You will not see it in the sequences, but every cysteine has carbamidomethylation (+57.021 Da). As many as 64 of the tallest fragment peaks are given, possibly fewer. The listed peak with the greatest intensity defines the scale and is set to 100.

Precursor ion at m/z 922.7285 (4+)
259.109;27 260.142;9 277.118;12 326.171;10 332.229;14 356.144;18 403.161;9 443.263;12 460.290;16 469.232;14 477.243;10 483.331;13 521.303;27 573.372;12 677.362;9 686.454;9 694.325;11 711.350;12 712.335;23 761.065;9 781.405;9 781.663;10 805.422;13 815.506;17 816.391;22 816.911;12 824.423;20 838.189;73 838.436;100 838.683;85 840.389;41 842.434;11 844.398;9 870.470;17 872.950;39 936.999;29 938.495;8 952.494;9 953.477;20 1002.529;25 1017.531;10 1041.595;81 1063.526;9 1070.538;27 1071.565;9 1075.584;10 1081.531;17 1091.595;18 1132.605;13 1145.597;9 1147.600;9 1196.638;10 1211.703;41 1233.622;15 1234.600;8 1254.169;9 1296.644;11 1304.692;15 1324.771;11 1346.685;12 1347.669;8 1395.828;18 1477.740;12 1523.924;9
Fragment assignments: 259.109 b2-H2O, 277.118 b2, 332.229 y3, 356.144 int. PEE, 403.161 b4-H2O, 443.263 y4-NH3, 460.290 y4, 469.232 int. LPEE, 477.243 b8++, 483.331 int. LIQK, 521.303 y9++, 573.372 y5, 686.454 y6, 694.325 b6-H2O, 712.335 b6, 815.506 y7, 840.389 b7, 953.477 b8, 1041.595 y9, 1063.526 b9-H2O, 1081.531 b9, 1196.638 y21++, 1211.703 y11, 1296.644 b11, 1324.771 y12, 1395.828 y13, 1523.924 y14
Candidates, best first:
1. (ac)-SFSGKYQLQSQENFEAFMKAIGLPEELIQKGK - very strong, 99%
Modifications: acetylation on the N-terminus
Chemical formula: C167H259N41O51S
Calculated monoisotopic mass: 3686.8654 Da
Mass error: +5.3 ppm
Explained intensity: 41%
Backbone bonds with an ion: 16 of 31
Protein: Fatty acid-binding protein, liver (FABP1, P07148)
Protein positions: 2-33
Species: Homo sapiens
Precursor neutral mass: 3686.885 Da
Order not fixed by the main ion series: S1-F2, S3-Y6, S10-Q11, E12-M18, G22-L23, P24-E25, K30-K32

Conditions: The biological material was derived from Homo sapiens. Biopsies homogenized in sodium deoxycholate buffer, FASP trypsin digestion, ethyl acetate phase inversion cleanup; nanoLC C18 50 cm column, 225 min gradient, Q Exactive Plus positive mode DDA top12, technical triplicates. Sample details: material: colon mucosa biopsy (sigmoid); clinical group: ulcerative colitis (non-inflamed tissue); method: nanoLC C18, Q Exactive Plus, positive DDA, label-free. Digestion protease: trypsin. The spectra were recorded with HCD fragmentation.